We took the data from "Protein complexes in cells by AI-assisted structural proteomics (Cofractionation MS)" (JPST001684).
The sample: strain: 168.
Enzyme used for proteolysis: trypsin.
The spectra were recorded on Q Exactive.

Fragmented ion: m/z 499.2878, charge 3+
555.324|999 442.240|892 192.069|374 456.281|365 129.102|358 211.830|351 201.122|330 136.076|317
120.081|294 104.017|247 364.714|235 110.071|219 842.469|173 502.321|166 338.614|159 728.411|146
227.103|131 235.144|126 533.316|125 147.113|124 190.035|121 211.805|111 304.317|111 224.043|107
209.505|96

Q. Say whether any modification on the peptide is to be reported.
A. No, none to report.

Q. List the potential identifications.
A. GRIDLVNPEILEK 99%

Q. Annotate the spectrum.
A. 147.11 is y1, 502.32 is y4, 728.41 is y6, 364.71 is y6++, 842.47 is y7, 442.24 is b4, 555.32 is b5, 129.10 is y1-H2O, 227.10 is internal-PE

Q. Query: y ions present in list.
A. y1, y4, y6 and y7.